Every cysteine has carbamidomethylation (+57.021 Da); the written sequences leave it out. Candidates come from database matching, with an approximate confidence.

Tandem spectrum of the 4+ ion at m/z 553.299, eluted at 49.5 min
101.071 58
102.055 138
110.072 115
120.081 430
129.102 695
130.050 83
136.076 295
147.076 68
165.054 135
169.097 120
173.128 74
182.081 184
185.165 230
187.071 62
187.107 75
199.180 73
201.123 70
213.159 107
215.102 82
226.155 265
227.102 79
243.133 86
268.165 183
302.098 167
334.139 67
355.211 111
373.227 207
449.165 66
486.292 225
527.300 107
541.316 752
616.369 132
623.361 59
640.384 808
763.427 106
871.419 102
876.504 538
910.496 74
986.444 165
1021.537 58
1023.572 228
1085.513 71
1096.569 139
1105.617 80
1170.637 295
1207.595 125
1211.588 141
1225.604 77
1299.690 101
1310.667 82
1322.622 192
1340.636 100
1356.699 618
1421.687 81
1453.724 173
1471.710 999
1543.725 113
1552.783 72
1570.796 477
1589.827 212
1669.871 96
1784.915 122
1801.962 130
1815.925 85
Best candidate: KMIPAVVDGEFFPRHPKEL, probability 99%
Mods: none
Elemental formula: C103H160N26O26S
Calculated monoisotopic mass: 2209.1718 Da
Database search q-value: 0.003
Protein: Acylcarnitine hydrolase (Ces2c, Q91WG0)
Residues: 310-328
Order taken from the database: K1-I3, P4-A5, V7-D8, P13-H15, P16-L19
Identified fragments: 640.384 b6+; 541.316 b5+; 1356.699 y11+; 876.504 y7+; 1570.796 y13+; 120.081 immonium F; 1170.637 y9+; 226.155 int. PK; 1023.572 y8+; 486.292 y4+; 373.227 b3+; 268.165 int. PAV; 1453.724 y12-H2O+; 302.098 int. DGE; 102.055 immonium E; 616.369 int. PRHPK; 169.097 int. PA; 110.072 immonium H; 355.211 b3-H2O+; 1299.690 y10+; 1669.871 y14+; 243.133 y2-H2O+; 215.102 int. VD; 187.107 int. VD-CO; 1552.783 y13-H2O+; 334.139 int. GEF; 449.165 int. DGEF; 187.071 int. GE

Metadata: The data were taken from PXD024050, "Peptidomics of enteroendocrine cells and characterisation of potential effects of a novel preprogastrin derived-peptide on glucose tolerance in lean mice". The sample analysed here came from Mus musculus. No protease step here; the peptides were measured undigested. Instrument | Q Exactive.